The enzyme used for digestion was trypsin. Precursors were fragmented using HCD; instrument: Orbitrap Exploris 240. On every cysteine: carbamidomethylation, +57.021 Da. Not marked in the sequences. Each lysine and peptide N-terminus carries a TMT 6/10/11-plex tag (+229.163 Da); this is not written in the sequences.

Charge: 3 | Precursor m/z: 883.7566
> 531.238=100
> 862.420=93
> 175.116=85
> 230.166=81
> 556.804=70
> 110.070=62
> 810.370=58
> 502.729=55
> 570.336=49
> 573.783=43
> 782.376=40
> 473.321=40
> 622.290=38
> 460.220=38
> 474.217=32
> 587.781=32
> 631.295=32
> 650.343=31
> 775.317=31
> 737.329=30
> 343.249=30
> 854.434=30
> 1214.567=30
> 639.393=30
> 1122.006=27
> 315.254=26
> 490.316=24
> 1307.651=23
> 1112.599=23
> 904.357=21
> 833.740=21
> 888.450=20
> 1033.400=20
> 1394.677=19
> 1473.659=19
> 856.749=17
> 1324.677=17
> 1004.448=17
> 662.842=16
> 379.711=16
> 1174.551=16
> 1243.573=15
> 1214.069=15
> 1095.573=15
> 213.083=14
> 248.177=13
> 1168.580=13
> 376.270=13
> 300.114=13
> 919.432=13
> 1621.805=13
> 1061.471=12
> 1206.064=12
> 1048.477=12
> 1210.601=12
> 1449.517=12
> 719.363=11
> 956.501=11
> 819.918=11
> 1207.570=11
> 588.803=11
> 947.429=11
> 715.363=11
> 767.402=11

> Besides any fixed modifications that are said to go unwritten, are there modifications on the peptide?
Yep: oxidation on M15.

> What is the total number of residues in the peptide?
A total of 20 residues.

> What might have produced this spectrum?
IFCCHGGLSPDLQSM[Oxidation]EQIRR (prob. 99%)

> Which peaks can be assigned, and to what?
110.070 H immonium; 175.116 y1+; 230.166 cleaved tag; 300.114 int(SPD); 315.254 a1+; 343.249 b1+; 474.217 b5++; 490.316 b2+; 502.729 b6++; 531.238 b7++; 556.804 y9-CH4SO++; 587.781 b8++; 588.803 y9++; 622.290 b9-H2O++; 631.295 b9++; 650.343 b3+; 737.329 b11++; 782.376 a4+; 810.370 b4+; 862.420 prec-CH4SO+++; 919.432 a5+; 947.429 b5+; 1004.448 b6+; 1061.471 b7+; 1112.599 y9-CH4SO+; 1174.551 b8+; 1243.573 b9-H2O+; 1324.677 y11-CH4SO+; 1473.659 b11+

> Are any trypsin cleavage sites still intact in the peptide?
1 in total, after R19.

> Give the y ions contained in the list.
y1 and y9.